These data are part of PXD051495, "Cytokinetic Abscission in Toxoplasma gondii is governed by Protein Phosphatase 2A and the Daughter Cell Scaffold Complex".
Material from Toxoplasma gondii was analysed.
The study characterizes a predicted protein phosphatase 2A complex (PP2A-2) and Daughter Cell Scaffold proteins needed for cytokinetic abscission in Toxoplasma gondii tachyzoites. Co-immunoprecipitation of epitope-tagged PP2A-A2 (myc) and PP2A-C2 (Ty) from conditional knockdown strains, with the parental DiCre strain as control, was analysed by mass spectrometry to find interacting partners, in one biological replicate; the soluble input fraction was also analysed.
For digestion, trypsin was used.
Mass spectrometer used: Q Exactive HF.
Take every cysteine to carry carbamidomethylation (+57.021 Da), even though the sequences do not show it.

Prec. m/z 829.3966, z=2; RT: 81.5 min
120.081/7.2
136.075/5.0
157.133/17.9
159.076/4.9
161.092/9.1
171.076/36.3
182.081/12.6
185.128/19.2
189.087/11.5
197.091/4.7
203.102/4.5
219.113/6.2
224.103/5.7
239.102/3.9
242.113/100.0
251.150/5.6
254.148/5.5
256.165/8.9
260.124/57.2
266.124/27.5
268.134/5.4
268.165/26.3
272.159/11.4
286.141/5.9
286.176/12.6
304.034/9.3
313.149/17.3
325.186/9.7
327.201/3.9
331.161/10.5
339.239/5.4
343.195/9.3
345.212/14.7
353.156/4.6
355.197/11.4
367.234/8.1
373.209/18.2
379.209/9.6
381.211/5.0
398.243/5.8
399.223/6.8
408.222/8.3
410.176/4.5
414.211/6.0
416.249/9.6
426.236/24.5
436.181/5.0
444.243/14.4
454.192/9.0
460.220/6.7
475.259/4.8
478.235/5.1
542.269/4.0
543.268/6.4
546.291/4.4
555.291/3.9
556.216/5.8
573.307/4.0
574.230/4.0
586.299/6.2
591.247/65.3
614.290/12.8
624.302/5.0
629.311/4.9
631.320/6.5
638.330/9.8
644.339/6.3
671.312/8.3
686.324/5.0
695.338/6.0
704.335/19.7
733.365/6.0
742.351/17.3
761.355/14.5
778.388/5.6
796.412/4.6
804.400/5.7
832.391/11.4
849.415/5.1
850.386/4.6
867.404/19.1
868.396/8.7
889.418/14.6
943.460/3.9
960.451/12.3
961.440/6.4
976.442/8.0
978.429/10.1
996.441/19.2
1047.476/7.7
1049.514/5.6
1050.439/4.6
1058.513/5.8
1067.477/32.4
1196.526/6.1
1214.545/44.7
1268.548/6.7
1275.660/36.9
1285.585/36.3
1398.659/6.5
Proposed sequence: TSALAFAEYLHQSGY (very strong)
Modifications: none | Chemical formula: C76H108N18O24 | Calculated monoisotopic mass: 1656.7784 Da | Share of listed intensity explained: 64% | Bond coverage: 12 of 14 | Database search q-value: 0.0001 | From protein: Profilin (PRF, A0A125YS70) | Residues the ladder does not order: T1-S2, Q12-S13
Labelled peaks:
182.08,y1
239.10,y2
454.19,y4
591.25,y5
704.34,y6
867.40,y7
996.44,y8
1067.48,y9
1214.55,y10
1285.59,y11
1398.66,y12
189.09,b2
260.12,b3
373.21,b4
444.24,b5
436.18,y4-H2O
574.23,y5-NH3
686.32,y6-H2O
978.43,y8-H2O
1196.53,y10-H2O
1268.55,y11-NH3
171.08,b2-H2O
242.11,b3-H2O
355.20,b4-H2O
426.24,b5-H2O
573.31,b6-H2O
644.34,b7-H2O
161.09,a2
345.21,a4
416.25,a5
157.13,internal-AL-CO
159.08,internal-SA
185.13,internal-AL
219.11,internal-AF
251.15,internal-LH
254.15,internal-SAL-H2O
256.17,internal-ALA
266.12,internal-HQ
272.16,internal-SAL
343.20,internal-SALA
353.16,internal-HQS
379.21,internal-LHQ
410.18,internal-HQSG
414.21,internal-YLH
542.27,internal-YLHQ
120.08,immonium F
136.08,immonium Y